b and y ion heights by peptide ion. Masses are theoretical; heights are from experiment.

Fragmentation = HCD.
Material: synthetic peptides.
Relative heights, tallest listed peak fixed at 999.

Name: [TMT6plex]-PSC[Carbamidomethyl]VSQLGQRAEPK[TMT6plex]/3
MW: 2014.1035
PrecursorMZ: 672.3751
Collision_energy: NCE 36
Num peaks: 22
237.168 28 y2^2+
376.276 180 y1
414.255 69 b2
473.328 805 y2
507.798 42 y7^2+
564.340 55 y8^2+
574.286 139 b3
602.371 125 y3
671.859 999 b10^2+
673.408 194 y4
707.377 42 b11^2+
721.420 69 y11^2+
760.386 125 b5
771.898 389 b12^2+
801.435 97 y12^2+
844.951 125 y13^2+
888.445 278 b6
1001.529 180 b7
1014.589 42 y7
1058.550 83 b8
1186.609 125 b9
1342.764 55 y10

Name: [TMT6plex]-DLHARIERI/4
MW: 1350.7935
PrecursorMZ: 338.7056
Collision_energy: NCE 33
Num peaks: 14
132.102 10 y1
274.831 10 b5^3+
288.203 30 y2
298.174 40 b3^2+
298.847 300 y7^3+
336.542 40 y8^3+
343.719 20 y5^2+
345.197 999 b1
379.238 480 y6^2+
417.246 80 y3
447.767 370 y7^2+
458.281 190 b2
504.309 30 y8^2+
530.330 60 y4

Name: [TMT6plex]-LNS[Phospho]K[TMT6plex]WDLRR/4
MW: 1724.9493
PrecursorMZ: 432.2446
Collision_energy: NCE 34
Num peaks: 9
166.114 10 y2^2+
175.119 110 y1
222.656 999 y3^2+
280.169 10 y4^2+
343.254 30 b1
368.228 10 y6^3+
373.209 10 y5^2+
457.297 20 b2
641.833 10 b6^2+

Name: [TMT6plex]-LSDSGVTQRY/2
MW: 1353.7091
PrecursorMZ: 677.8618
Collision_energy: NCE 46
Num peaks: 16
182.081 110 y1
338.182 90 y2
343.254 290 b1
430.286 130 b2
466.241 50 y3
545.313 719 b3
567.289 50 y4
587.325 20 b9^2+
632.345 350 b4
689.367 999 b5
723.378 30 y6
788.435 200 b6
810.410 380 y7
889.483 60 b7
1012.469 50 y9
1017.541 80 b8

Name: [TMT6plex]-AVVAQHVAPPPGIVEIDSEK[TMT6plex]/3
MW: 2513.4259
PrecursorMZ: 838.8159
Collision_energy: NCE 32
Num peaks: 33
301.207 30 b1
376.276 110 y1
400.276 50 b2
418.253 679 b6^2+
467.787 270 b7^2+
499.344 100 b3
503.306 350 b8^2+
505.318 30 y2
551.832 60 b9^2+
570.381 140 b4
592.350 200 y3
658.369 160 y10^2+
677.396 10 b12^2+
698.440 619 b5
706.895 839 y11^2+
707.377 539 y4
733.938 20 b13^2+
755.422 999 y12^2+
783.472 10 b14^2+
790.940 40 y13^2+
820.461 120 y5
835.499 330 b6
847.993 20 b15^2+
934.567 330 b7
949.504 140 y6
1005.604 529 b8
1048.572 130 y7
1161.656 30 y8
1218.678 50 y9
1315.731 220 y10
1412.783 200 y11
1509.836 200 y12
1580.873 50 y13

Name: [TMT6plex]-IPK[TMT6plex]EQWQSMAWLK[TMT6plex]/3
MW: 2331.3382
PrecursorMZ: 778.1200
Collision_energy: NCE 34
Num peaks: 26
338.223 20 y3^2+
343.254 989 b1
376.276 639 y1
399.286 50 b3^2+
463.807 260 b4^2+
489.360 460 y2
527.837 340 b5^2+
620.876 300 b6^2+
639.847 20 y8^2+
675.439 460 y3
684.906 609 b7^2+
728.422 529 b8^2+
746.476 460 y4
793.942 440 b9^2+
829.460 589 b10^2+
877.517 150 y5
922.500 160 b11^2+
926.608 20 b4
947.026 20 y11^2+
964.549 280 y6
979.042 110 b12^2+
995.553 999 y12^2+
1054.666 30 b5
1092.607 90 y7
1278.687 40 y8
1406.745 30 y9

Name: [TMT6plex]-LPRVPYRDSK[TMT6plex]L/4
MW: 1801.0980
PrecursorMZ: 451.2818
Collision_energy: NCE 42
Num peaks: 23
132.102 80 y1
298.708 639 b3^2+
343.254 999 b1
348.242 190 b4^2+
369.884 20 y7^3+
371.236 40 b7^3+
396.768 60 b5^2+
409.578 200 b8^3+
424.264 40 y5^2+
438.589 20 b9^3+
440.307 20 b2
478.300 150 b6^2+
487.291 200 y10^3+
489.360 150 y2
505.795 120 y6^2+
554.322 639 y7^2+
556.351 20 b7^2+
576.392 170 y3
603.856 110 y8^2+
613.864 30 b8^2+
657.380 120 b9^2+
691.419 110 y4
730.433 10 y10^2+

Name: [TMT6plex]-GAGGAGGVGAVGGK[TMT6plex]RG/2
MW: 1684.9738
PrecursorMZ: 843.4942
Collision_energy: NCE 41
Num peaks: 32
232.140 150 y2
287.192 999 b1
358.229 819 b2
415.250 450 b3
472.272 809 b4
515.322 679 y9^2+
543.309 539 b5
589.398 90 y3
600.330 320 b6
607.862 100 y12^2+
646.420 190 y4
657.352 699 b7
664.883 70 y14^2+
703.441 430 y5
727.928 260 b14^2+
756.420 619 b8
802.510 250 y6
805.978 330 b15^2+
813.442 440 b9
873.547 160 y7
884.479 519 b10
930.568 559 y8
983.547 250 b11
1029.637 160 y9
1040.569 130 b12
1086.658 210 y10
1097.590 90 b13
1143.680 470 y11
1214.717 240 y12
1271.738 220 y13
1328.760 549 y14
1399.797 260 y15

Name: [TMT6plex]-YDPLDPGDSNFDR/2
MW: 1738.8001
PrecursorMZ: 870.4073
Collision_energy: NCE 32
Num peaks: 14
175.119 150 y1
393.234 90 b1
508.260 629 b2
605.313 20 b3
638.289 260 y5
718.397 50 b4
753.316 10 y6
833.424 679 b5
907.390 999 y8
1022.417 20 y9
1102.525 60 b8
1232.554 230 y11
1347.581 20 y12
1565.696 20 b12

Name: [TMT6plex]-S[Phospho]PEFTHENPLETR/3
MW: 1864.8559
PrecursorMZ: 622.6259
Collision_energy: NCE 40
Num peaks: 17
175.119 440 y1
276.167 999 y2
397.169 719 b1
405.209 130 y3
498.249 140 y8^2+
504.723 130 b6^2+
518.293 150 y4
615.346 929 y5
623.264 350 b3
626.266 110 b8^2+
729.389 709 y6
770.332 150 b4
858.432 539 y7
871.380 40 b5
995.490 150 y8
1096.538 50 y9
1243.607 50 y10

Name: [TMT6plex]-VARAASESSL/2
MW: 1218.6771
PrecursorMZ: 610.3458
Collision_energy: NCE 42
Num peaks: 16
132.102 529 y1
219.134 869 y2
306.166 110 y3
329.239 460 b1
349.729 100 b5^2+
393.245 250 b6^2+
400.276 270 b2
457.766 999 b7^2+
501.283 509 b8^2+
544.799 579 b9^2+
556.377 80 b3
698.451 50 b5
820.416 60 y8
891.453 300 y9
914.526 180 b7
1001.558 90 b8

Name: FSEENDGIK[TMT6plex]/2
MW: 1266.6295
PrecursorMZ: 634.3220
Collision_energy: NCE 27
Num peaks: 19
235.108 110 b2
364.150 80 b3
376.276 999 y1
388.229 10 y5^2+
452.750 20 y6^2+
489.360 160 y2
493.193 110 b4
517.272 60 y7^2+
546.381 589 y3
560.788 50 y8^2+
607.236 40 b5
661.408 280 y4
722.263 70 b6
775.451 360 y5
779.284 10 b7
892.368 20 b8
904.494 160 y6
1033.536 40 y7
1120.568 20 y8

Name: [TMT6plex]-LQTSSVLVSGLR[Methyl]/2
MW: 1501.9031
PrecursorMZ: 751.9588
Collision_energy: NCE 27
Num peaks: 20
189.135 699 y1
343.254 999 b1
446.272 130 y4
471.313 619 b2
545.341 90 y5
572.361 230 b3
658.425 200 y6
659.393 170 b4
746.425 160 b5
757.493 80 y7
844.525 120 y8
845.493 260 b6
931.557 180 y9
958.577 280 b7
1032.605 350 y10
1057.646 210 b8
1144.677 80 b9
1160.663 649 y11
1201.699 140 b10
1314.783 380 b11

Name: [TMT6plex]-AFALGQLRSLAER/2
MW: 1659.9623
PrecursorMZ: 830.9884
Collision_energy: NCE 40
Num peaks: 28
175.119 999 y1
301.207 889 b1
304.162 70 y2
375.199 70 y3
448.276 649 b2
488.283 80 y4
515.294 40 y9^2+
519.313 669 b3
543.835 120 b8^2+
571.836 20 y10^2+
575.315 230 y5
587.351 40 b9^2+
607.354 40 y11^2+
632.397 420 b4
643.893 70 b10^2+
679.411 90 b11^2+
680.888 40 y12^2+
689.418 210 b5
743.933 200 b12^2+
817.477 350 b6
844.500 20 y7
930.561 130 b7
972.559 20 y8
1029.580 50 y9
1086.662 30 b8
1142.664 30 y10
1360.770 20 y12
1486.858 150 b12